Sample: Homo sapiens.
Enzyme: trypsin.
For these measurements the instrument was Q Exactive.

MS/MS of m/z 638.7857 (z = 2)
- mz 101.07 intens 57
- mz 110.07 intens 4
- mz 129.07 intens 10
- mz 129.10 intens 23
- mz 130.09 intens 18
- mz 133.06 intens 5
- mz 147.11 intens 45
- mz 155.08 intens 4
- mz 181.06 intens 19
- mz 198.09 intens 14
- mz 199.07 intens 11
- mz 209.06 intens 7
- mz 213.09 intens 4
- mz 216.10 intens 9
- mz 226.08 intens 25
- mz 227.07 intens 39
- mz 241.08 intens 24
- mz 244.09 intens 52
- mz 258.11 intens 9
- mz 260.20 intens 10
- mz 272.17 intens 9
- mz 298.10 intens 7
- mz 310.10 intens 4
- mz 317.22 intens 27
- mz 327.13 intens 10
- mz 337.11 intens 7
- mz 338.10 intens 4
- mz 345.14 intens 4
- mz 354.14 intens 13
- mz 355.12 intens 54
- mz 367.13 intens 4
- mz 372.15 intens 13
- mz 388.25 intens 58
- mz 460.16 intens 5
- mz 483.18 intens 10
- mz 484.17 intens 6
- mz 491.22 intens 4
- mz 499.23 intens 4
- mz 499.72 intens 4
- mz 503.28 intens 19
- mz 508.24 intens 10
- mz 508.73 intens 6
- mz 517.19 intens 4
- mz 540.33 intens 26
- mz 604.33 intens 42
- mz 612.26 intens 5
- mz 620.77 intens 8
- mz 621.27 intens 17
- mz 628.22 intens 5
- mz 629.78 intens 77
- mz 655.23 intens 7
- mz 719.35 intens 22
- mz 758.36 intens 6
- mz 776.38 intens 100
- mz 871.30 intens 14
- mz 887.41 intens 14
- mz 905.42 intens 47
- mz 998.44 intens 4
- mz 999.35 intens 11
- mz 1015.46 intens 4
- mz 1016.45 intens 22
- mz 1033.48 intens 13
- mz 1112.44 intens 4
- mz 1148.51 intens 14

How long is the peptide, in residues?
Residue count: 12.

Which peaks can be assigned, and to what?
{"y1": 147.11, "y2": 260.20, "y3": 317.22, "y4": 388.25, "y5": 503.28, "y6": 604.33, "y7": 719.35, "y8": 776.38, "y9": 905.42, "y10": 1033.48, "y11": 1148.51, "b2": 244.09, "b3": 372.15, "y1-H2O": 129.10, "y1-NH3": 130.09, "y8-H2O": 758.36, "y9-H2O": 887.41, "y10-H2O": 1015.46, "y10-NH3": 1016.45, "y10-H2O^2": 508.24, "y10-NH3^2": 508.73, "b2-H2O": 226.08, "b2-NH3": 227.07, "b3-H2O": 354.14, "b3-NH3": 355.12, "b4-H2O": 483.18, "b4-NH3": 484.17, "b6-H2O": 655.23, "b8-H2O": 871.30, "b11-H2O": 1112.44, "a1": 101.07, "a2": 216.10, "precursor-H2O^2": 629.78, "internal AG": 129.07, "internal QE": 258.11, "internal TDAG": 345.14}

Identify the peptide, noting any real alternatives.
QDQEGDTDAGLK, probability 99%

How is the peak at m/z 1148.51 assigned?
The signal at m/z 1148.51 is annotated y11: the last 11 residues (DQEGDTDAGLK), charge 1+.

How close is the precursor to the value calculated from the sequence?
Computed m/z 638.7862, giving -0.8 ppm error.

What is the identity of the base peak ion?
Peak at m/z 776.38, assigned y8: the last 8 residues (GDTDAGLK), charge 1+.

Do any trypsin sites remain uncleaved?
Zero.